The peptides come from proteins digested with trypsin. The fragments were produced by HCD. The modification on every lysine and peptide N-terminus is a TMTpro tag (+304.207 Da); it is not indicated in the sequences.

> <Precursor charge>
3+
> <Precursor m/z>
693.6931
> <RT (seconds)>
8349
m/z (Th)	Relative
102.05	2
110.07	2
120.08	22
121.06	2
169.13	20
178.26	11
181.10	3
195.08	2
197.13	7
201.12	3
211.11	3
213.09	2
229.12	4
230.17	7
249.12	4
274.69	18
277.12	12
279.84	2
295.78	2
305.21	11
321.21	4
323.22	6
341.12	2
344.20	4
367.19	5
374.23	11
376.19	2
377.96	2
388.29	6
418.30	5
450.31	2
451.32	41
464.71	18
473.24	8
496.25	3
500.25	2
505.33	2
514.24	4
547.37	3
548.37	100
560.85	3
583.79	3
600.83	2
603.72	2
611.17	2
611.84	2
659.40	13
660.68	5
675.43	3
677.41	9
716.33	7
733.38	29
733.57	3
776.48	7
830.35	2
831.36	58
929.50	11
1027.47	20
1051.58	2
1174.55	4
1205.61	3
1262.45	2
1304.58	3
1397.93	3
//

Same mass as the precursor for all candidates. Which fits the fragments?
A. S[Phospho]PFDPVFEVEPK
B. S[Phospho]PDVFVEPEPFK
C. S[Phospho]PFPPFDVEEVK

Option A. Number of matched b and y ions: 9 for A, 1 for B and 2 for C.

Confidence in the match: 99%
Assignments: [(102.05, "imm. E"), (120.08, "imm. F"), (169.13, "internal PV-CO"), (197.13, "internal PV"), (201.12, "internal EV-CO"), (211.11, "internal EV-H2O"), (213.09, "internal DP"), (229.12, "internal EV"), (249.12, "internal FE-CO"), (274.69, "y2 2+"), (277.12, "internal FE"), (305.21, "whole tag"), (344.20, "internal PVF"), (376.19, "internal VFE"), (451.32, "y1"), (473.24, "internal PVFE"), (548.37, "y2"), (659.40, "y3-H2O"), (677.41, "y3"), (716.33, "b3"), (733.38, "b4-H3PO4"), (776.48, "y4"), (831.36, "b4"), (929.50, "b6-H3PO4"), (1027.47, "b6"), (1174.55, "b7"), (1205.61, "b8-H3PO4")]